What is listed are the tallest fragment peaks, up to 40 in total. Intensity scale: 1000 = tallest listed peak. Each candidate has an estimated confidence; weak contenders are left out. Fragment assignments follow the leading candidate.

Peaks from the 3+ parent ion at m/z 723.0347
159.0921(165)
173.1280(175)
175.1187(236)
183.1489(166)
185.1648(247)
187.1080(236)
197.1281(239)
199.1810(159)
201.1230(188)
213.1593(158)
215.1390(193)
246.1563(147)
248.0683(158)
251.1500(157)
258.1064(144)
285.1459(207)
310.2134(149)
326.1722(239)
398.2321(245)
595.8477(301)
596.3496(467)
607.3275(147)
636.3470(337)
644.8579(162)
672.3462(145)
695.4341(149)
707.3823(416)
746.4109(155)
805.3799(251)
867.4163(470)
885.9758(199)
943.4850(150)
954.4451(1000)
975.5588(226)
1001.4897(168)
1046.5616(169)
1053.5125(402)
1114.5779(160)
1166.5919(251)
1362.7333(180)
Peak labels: int. LS-CO at 173.1280 | y1 at 175.1187 | int. VL-CO at 185.1648 | int. VS at 187.1080 | int. PV at 197.1281 | int. LS at 201.1230 | int. VL at 213.1593 | y2 at 246.1563 | int. SC[+57.0215] at 248.0683 | int. PVL at 310.2134 | y5 at 636.3470 | y6 at 707.3823 | b8 at 805.3799 | y7 at 867.4163 | y8 at 954.4451 | b10 at 1001.4897 | y9 at 1053.5125 | b11 at 1114.5779 | y10 at 1166.5919 | y12 at 1362.7333
Leading candidate: SSEGPLSFPVLVSC[+57.0215]AYQVAR - 90%
Modifications: carbamidomethylation on C14
Monoisotopic mass: 2166.0779 Da
Precursor mass error: +2.0 ppm
Share of listed intensity explained: 59%
Bond coverage: 9 of 19
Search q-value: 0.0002
Protein: Fibroblast growth factor receptor 4 (FGFR4, P22455)
Protein positions: 579-598
Protein's organism: Homo sapiens
Residues whose order the peaks leave open: S1-F8, P9-V10, Y16-V18

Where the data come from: Source organism: Homo sapiens. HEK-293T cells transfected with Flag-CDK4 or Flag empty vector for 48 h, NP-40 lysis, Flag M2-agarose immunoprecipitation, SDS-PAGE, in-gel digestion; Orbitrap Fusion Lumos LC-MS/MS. Sample conditions: strain: HEK-293T; material: cells; genotype: Flag empty vector; treatment: anti-Flag immunoprecipitation; time: 48 h after transfection; extract: Flag M2-agarose pull-down, SDS-PAGE. The protein sample was treated with trypsin for digestion. The fragmentation method was HCD, and the measurements were made on Orbitrap Fusion Lumos.